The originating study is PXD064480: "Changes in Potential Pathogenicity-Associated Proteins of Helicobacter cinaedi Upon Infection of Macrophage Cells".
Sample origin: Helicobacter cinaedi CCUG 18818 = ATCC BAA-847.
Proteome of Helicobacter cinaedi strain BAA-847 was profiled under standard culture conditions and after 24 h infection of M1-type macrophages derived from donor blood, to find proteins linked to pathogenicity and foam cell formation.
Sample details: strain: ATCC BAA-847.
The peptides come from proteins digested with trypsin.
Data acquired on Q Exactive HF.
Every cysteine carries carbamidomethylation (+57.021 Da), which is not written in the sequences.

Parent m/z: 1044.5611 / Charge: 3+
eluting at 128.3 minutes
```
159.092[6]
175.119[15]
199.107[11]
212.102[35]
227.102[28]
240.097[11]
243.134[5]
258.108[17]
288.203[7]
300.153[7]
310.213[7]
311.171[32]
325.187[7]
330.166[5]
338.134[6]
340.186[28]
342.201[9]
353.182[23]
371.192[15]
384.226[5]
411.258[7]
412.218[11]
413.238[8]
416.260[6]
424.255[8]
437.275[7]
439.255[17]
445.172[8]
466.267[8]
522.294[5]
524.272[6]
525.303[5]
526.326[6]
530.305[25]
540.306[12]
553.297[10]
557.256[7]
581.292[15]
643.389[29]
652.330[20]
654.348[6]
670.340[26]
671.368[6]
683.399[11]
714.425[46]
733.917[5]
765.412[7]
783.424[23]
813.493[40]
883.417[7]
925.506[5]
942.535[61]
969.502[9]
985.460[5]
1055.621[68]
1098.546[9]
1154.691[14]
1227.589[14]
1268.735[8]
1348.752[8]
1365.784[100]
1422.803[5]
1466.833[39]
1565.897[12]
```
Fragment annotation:
m/z 175.12: y1
m/z 288.20: y2
m/z 416.26: y3
m/z 530.31: y4
m/z 643.39: y5
m/z 714.43: y6
m/z 813.49: y7
m/z 942.54: y8
m/z 1055.62: y9
m/z 1154.69: y10
m/z 1268.74: y11
m/z 1365.78: y12
m/z 683.40: y12^2
m/z 1466.83: y13
m/z 733.92: y13^2
m/z 1565.90: y14
m/z 258.11: b2
m/z 371.19: b3
m/z 670.34: b6
m/z 783.42: b7
m/z 969.50: b8
m/z 1098.55: b9
m/z 1227.59: b10
m/z 925.51: y8-17
m/z 1348.75: y12-17
m/z 240.10: b2-18
m/z 353.18: b3-18
m/z 466.27: b4-18
m/z 581.29: b5-18
m/z 652.33: b6-18
m/z 765.41: b7-18
m/z 199.11: internal-TP
m/z 212.10: internal-PN
m/z 227.10: internal-EP
m/z 243.13: internal-EL
m/z 300.15: internal-LDA
m/z 311.17: internal-PNV
m/z 340.19: internal-PEL
m/z 342.20: internal-LLD
m/z 411.26: internal-LVTP
m/z 412.22: internal-VTPN
m/z 413.24: internal-LLDA
m/z 424.26: internal-PNVI
m/z 439.26: internal-PELV
m/z 445.17: internal-WEE
m/z 540.31: internal-PELVT
m/z 553.30: internal-PNVIE
m/z 159.09: immonium W
Top hit: EQLLDAIWEEPELVTPNVIEVAINQIR
Assignment confidence: 0.99
PTMs: none; Calculated mass: 3130.6550 Da; Error: +2.1 ppm; Cleavages seen: 21 of 26; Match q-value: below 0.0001; Measured neutral mass: 3130.661 Da; Order taken from the database: E1-Q2, L4-A6, P11-L13